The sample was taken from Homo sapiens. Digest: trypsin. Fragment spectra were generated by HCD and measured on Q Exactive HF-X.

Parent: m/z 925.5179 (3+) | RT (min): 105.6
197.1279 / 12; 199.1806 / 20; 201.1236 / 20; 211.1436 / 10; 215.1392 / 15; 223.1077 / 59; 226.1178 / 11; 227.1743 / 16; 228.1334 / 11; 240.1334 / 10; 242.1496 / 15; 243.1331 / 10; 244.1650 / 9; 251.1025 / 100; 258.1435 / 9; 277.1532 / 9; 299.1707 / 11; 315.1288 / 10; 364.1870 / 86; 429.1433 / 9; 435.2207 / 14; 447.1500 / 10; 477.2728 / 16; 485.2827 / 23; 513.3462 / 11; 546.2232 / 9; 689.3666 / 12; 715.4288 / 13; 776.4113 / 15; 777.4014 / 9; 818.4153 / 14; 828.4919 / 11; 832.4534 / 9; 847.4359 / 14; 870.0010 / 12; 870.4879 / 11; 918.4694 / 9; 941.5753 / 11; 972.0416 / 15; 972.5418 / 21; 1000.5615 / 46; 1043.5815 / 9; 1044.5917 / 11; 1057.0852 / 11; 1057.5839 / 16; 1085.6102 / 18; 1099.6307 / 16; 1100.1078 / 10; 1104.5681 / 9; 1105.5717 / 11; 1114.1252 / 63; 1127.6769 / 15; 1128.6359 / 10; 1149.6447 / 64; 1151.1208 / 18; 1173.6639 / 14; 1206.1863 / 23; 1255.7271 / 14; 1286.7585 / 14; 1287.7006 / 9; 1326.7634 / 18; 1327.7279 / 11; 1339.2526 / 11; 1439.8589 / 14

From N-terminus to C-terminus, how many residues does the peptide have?
26 residues.

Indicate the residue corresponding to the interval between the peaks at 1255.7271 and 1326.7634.
Taking the difference yields 71.0363, in agreement with alanine (A), residue mass 71.0371.

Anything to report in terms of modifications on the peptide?
Modifications to report: none.

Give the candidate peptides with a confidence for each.
1. SYIIAGGLGGFGLELAQWLIQRGVQK (very strong)

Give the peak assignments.
y6: 715.4288
y7: 828.4919
y8: 941.5753
y9: 1127.6769
y10: 1255.7271
y11: 1326.7634
y12: 1439.8589
y15 2+: 870.0010
y17 2+: 972.0416
y18 2+: 1000.5615
y19 2+: 1057.0852
y20 2+: 1085.6102
y21 2+: 1114.1252
y22 2+: 1149.6447
y23 2+: 1206.1863
b2: 251.1025
b3: 364.1870
b4: 477.2728
b9: 832.4534
y2-NH3: 258.1435
a2: 223.1077
internal II-CO: 199.1806
internal LE-CO: 215.1392
internal II: 227.1743
internal VQ: 228.1334
internal IQ: 242.1496
internal LE: 243.1331
internal YI: 277.1532
internal IAGG: 299.1707
y17 2+ isotope: 972.5418
y19 2+ isotope: 1057.5839

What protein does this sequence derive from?
Fatty acid synthase (FASN, P49327), residues 1886 to 1911.